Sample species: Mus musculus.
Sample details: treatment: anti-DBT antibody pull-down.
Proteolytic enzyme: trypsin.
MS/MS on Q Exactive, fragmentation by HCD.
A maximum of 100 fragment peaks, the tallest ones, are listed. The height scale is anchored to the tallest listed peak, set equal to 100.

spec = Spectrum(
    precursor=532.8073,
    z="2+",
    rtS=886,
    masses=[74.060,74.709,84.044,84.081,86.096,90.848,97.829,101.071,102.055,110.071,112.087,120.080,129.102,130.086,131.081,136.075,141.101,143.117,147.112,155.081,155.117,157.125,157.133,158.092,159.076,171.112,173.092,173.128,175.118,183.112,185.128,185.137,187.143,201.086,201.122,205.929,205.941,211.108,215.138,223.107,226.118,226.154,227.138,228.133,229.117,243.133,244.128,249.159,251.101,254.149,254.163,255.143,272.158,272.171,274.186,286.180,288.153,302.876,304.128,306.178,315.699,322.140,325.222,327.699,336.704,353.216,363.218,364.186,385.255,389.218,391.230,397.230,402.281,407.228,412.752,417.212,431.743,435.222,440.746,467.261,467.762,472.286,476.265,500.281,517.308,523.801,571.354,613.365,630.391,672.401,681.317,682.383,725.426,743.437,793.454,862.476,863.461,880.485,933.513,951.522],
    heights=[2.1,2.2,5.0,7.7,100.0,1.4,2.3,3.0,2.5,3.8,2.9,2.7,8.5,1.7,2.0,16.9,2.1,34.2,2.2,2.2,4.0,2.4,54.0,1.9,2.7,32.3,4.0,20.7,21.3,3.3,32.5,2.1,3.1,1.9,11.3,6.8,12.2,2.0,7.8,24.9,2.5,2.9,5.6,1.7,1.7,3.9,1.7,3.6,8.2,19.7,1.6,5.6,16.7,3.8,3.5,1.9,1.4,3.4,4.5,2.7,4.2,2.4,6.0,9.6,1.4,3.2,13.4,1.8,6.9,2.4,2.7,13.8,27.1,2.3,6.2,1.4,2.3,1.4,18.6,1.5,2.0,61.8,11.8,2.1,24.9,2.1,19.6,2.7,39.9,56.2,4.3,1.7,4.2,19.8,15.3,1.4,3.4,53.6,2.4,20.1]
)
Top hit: LASYLDKVR - 99%
Molecular formula: C48H81N13O14
Monoisotopic mass: 1063.6026 Da
Backbone bonds with an ion: 8 of 8
Observed mass: 1063.600 Da
Explained peaks: imm K-NH3 = 84.081, imm L/I = 86.096, imm R-NH3 = 112.087, int AS-CO = 131.081, imm Y = 136.075, a2 = 157.133, y1-NH3 = 158.092, int AS = 159.076, y1 = 175.118, b2 = 185.128, int LD-CO = 201.122, int SY-CO = 223.107, int LD = 229.117, int DK = 244.128, int SY = 251.101, b3-H2O = 254.149, b3 = 272.158, y2 = 274.186, int ASY-H2O = 304.128, y5 2+ = 315.699, int ASY = 322.140, int SYL = 364.186, y3-NH3 = 385.255, y6 2+ = 397.230, y3 = 402.281, a4 = 407.228, b4-H2O = 417.212, y7-H2O 2+ = 431.743, b4 = 435.222, y7 2+ = 440.746, y8-H2O 2+ = 467.261, y8 2+ = 476.265, y4-NH3 = 500.281, y4 = 517.308, precursor-H2O 2+ = 523.801, y5-NH3 = 613.365, y5 = 630.391, y6 = 793.454, y7-H2O = 862.476, y7-NH3 = 863.461, y7 = 880.485, y8-H2O = 933.513, y8 = 951.522